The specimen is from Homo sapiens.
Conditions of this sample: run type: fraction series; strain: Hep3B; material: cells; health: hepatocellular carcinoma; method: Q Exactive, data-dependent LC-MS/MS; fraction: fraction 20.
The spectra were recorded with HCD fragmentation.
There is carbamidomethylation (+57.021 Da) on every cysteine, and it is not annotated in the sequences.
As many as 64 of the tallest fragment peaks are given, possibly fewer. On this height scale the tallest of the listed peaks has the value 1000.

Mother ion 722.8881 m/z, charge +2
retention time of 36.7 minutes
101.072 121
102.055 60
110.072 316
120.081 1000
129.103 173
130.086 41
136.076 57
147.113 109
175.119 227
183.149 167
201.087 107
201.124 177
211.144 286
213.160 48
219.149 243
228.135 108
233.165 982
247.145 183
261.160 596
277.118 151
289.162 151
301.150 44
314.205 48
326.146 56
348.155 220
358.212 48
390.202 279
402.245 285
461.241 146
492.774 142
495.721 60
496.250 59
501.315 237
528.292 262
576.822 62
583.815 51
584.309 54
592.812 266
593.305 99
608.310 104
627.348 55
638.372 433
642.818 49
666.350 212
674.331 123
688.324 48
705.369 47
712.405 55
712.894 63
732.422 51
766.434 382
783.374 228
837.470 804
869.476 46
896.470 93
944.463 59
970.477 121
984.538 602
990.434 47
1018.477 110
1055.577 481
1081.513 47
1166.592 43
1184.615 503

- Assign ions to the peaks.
  y1+ +R	175.119
y2+ +N	289.162
y3+ +L	402.245
y4+ +V	501.315
y5+ +H	638.372
y6+ +Q	766.434
y7+ +A	837.470
y8+ +F	984.538
y8++	492.774
y9+ +A	1055.577
y9++	528.292
y10+ +E	1184.615
y10++	592.812
y11++ +F	666.350
b2+ +LF	261.160
b3+ +E	390.202
b4+ +A	461.241
b5+ +F	608.310
b8+ +AQH	944.463
a2+	233.165
EA internal	201.087
VL internal	213.160
LN internal	228.135
FE internal	277.118
FEA internal	348.155
Q immonium	101.072
E immonium	102.055
H immonium	110.072
F immonium	120.081

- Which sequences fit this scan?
  - LFEAFAQHVLNR: confident, 99%